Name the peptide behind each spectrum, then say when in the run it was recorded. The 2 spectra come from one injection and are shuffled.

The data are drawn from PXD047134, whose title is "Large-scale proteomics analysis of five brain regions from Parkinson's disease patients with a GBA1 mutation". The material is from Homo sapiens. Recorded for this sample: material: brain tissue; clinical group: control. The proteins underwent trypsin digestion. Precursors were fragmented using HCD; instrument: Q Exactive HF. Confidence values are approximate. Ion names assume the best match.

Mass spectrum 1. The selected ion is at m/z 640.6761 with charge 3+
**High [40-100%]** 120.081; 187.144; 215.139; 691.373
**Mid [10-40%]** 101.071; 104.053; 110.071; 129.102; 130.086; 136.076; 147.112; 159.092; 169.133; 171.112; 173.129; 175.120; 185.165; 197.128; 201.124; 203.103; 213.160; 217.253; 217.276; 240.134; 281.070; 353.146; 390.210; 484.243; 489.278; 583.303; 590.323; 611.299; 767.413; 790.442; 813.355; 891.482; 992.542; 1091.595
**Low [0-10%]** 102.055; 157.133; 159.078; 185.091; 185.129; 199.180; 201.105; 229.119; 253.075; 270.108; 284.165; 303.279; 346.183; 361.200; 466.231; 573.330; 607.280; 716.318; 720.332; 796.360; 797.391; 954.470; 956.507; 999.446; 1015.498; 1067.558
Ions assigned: 175.120 -> y1 +R, 390.210 -> y3 +QS, 489.278 -> y4 +V, 590.323 -> y5 +T, 691.373 -> y6 +T, 790.442 -> y7 +V, 891.482 -> y8 +T, 992.542 -> y9 +T, 1091.595 -> y10 +V, 215.139 -> b2 +TI, 346.183 -> b3 +M, 716.318 -> b7, 197.128 -> b2-H2O, 187.144 -> a2, 159.078 -> internal-GT, 173.129 -> internal-VT-CO, 185.091 -> internal-TT-H2O, 185.165 -> internal-IV-CO, 201.124 -> internal-VT, 203.103 -> internal-TT, 213.160 -> internal-IV, 270.108 -> internal-PDG, 484.243 -> internal-PDGTI, 101.071 -> immonium Q, 104.053 -> immonium M
Matches: {"TIMPDGTIVTTVTTVQSR": "99%"}
Elution time: 132.9 minutes

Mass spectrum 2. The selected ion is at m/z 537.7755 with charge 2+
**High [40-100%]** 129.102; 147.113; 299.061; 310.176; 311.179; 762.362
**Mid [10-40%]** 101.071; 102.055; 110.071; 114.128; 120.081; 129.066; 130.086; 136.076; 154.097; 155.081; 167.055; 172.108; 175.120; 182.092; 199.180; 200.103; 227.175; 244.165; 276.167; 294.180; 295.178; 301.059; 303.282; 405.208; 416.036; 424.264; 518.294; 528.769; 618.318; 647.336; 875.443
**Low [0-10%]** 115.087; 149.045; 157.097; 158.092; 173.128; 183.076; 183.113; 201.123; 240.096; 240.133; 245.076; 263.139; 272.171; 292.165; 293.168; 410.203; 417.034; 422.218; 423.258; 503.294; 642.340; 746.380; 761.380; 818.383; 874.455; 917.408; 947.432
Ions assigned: 175.120 -> y1 +R, 276.167 -> y2 +T, 405.208 -> y3 +E, 518.294 -> y4 +I, 647.336 -> y5 +E, 762.362 -> y6 +N[Deamidated], 875.443 -> y7 +L, 200.103 -> b2 +QA, 158.092 -> y1-NH3, 182.092 -> b2-H2O, 183.076 -> b2-NH3, 295.178 -> b3-H2O, 410.203 -> b4-H2O, 101.071 -> a1, 172.108 -> a2, 528.769 -> prec-H2O^2, 102.055 -> immonium E
Matches: {"QALN[Deamidated]EIETR": "99%"}
Elution time: 52.0 minutes